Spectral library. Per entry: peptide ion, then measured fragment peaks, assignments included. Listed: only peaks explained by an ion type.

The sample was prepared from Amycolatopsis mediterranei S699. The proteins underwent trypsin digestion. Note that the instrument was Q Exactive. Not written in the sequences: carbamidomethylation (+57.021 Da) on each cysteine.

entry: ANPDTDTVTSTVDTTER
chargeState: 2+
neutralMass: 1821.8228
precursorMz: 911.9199
mz_array: [169.062,175.119,185.090,186.087,213.086,314.134,429.161,506.258,530.208,621.284,720.351,810.370,819.380,821.395,908.437,991.462,1009.478,1108.545,1209.601,1324.632,1425.670,1540.693,1637.765,1638.759]
intensity_array: [4,10,3,15,25,20,36,19,10,14,10,21,32,18,38,8,100,29,26,17,15,5,3,4]
ion: ["b2-NH3+","y1+","internal PD-CO","b2+","internal PD","internal PDT","internal PDTD","y4+","internal PDTDT","y5+","y6+","y15-H2O++","y15++","y7+","y8+","y9-H2O+","y9+","y10+","y11+","y12+","y13+","y14+","y15+","y15+ M+1"]
Confidence in the match: near certain

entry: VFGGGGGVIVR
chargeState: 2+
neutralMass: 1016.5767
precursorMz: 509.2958
mz_array: [72.081,86.097,120.081,175.119,177.102,185.165,205.098,213.160,219.149,247.144,262.118,274.187,304.165,387.271,543.358,600.380,657.407,714.426,771.447,918.516]
intensity_array: [47,30,61,13,3,7,4,4,50,11,1,2,3,4,2,5,6,17,100,11]
ion: ["imm V","imm L/I","imm F","y1+","internal FG-CO","internal VI-CO","internal FG","internal VI","a2+","b2+","internal FGG","y2+","b3+","y3+","y5+","y6+","y7+","y8+","y9+","y10+"]
Confidence in the match: near certain